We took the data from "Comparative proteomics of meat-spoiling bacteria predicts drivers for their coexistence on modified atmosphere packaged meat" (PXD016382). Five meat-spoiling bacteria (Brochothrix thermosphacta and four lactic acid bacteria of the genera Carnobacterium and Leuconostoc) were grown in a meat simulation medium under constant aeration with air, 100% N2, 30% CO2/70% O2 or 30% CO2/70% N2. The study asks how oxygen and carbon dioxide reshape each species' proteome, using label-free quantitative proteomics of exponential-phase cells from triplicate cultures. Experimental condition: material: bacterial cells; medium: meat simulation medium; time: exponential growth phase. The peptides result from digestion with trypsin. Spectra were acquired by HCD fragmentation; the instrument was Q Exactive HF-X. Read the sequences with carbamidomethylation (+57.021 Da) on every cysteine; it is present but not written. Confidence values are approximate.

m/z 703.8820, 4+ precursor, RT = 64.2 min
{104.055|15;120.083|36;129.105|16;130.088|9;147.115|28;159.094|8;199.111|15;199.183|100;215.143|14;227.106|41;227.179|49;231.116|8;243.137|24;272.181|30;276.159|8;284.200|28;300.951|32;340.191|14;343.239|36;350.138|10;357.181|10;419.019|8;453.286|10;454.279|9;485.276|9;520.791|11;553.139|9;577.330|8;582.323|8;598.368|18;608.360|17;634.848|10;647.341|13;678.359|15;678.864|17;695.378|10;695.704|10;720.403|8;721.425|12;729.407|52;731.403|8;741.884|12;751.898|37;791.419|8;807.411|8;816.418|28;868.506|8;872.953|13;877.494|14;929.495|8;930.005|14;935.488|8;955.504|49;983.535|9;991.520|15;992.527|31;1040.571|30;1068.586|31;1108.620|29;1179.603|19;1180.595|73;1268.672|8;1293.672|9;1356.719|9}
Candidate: KINELMPEIIEFSDLGDFIHQPVK (confidence 99%)
Theoretical neutral mass: 2811.4517 Da
Mass error: +16.8 ppm
Matched intensity: 69%
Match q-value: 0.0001
Precursor neutral mass: 2811.499 Da
Marked peaks:
{104.055|15 [imm(M)];120.083|36 [imm(F)];129.105|16 [y1-H2O];130.088|9 [y1-NH3];147.115|28 [y1];159.094|8 [?];199.111|15 [int(PE-CO)];199.183|100 [int(II-CO)];215.143|14 [?];227.106|41 [int(PE)];227.179|49 [int(II)];231.116|8 [?];243.137|24 [b4(2+)];272.181|30 [?];276.159|8 [?];284.200|28 [?];300.951|32 [?];340.191|14 [int(PEI)];343.239|36 [y3];350.138|10 [int(FSD)];357.181|10 [int(INE)];419.019|8 [?];453.286|10 [y4-H2O];454.279|9 [y4-NH3];485.276|9 [b4];520.791|11 [y9(2+)];553.139|9 [?];577.330|8 [y10(2+)];582.323|8 [b10-H2O(2+)];598.368|18 [b5];608.360|17 [y5];634.848|10 [y11(2+)];647.341|13 [b11-NH3(2+)];678.359|15 [y12(2+)];678.864|17 [y12(2+) M+1];695.378|10 [y18(3+)];695.704|10 [?];720.403|8 [b12-H2O(2+)];721.425|12 [?];729.407|52 [b6];731.403|8 [?];741.884|12 [?];751.898|37 [y13(2+)];791.419|8 [?];807.411|8 [y14-H2O(2+)];816.418|28 [y14(2+)];868.506|8 [y7];872.953|13 [y15(2+)];877.494|14 [?];929.495|8 [y16(2+)];930.005|14 [y16(2+) M+1];935.488|8 [?];955.504|49 [b8];983.535|9 [y8];991.520|15 [?];992.527|31 [?];1040.571|30 [y9];1068.586|31 [b9];1108.620|29 [?];1179.603|19 [?];1180.595|73 [?];1268.672|8 [y11];1293.672|9 [b11-NH3];1356.719|9 [?]}